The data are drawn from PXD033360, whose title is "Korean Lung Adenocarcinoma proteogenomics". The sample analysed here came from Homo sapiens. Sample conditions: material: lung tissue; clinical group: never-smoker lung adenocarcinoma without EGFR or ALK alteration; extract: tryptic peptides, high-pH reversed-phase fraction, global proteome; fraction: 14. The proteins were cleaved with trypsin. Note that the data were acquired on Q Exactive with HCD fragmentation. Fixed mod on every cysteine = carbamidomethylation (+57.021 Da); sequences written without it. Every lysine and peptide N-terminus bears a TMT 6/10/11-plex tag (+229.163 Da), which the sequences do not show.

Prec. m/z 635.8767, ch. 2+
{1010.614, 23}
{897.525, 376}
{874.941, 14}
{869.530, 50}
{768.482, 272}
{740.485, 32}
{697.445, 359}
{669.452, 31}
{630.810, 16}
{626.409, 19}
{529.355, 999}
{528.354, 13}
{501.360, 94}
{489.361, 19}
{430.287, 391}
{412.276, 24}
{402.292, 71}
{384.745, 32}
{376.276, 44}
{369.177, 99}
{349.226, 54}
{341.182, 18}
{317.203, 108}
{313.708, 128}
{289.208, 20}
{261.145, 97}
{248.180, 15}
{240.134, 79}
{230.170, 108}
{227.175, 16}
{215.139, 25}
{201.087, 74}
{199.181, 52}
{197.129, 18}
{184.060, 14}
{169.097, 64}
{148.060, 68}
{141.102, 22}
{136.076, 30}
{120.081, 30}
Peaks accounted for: y1 +E = 148.060; y2 +L = 261.145; b1 +S = 317.203; b2 +L = 430.287; b3 +V = 529.355; b4 +P = 626.409; b5 +A = 697.445; b6 +A = 768.482; b7 +E = 897.525; b8 +L = 1010.614; b2-H2O = 412.276; a1 = 289.208; a2 = 402.292; a3 = 501.360; a5 = 669.452; a6 = 740.485; a7 = 869.530; internal PA-CO = 141.102; internal PA = 169.097; internal VP = 197.129; internal LL-CO = 199.181; internal AE = 201.087; internal LL = 227.175; internal PAA = 240.134; internal PAAE = 369.177; whole tag = 230.170
Proposed peptide: SLVPAAELLE - confident
Modifications: only the fixed ones
Elemental formula: C55[13C]4H100N11[15N]O18
Theoretical neutral mass: 1269.7383 Da
Mass error: +0.4 ppm
Cleavages seen: 9 of 9
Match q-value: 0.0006
Protein match: Plectin (PLEC, Q15149)
Position in protein: 3116-3125
Protein's organism: Homo sapiens
Precursor neutral mass: 1269.739 Da
Specificity: one end was not made by the enzyme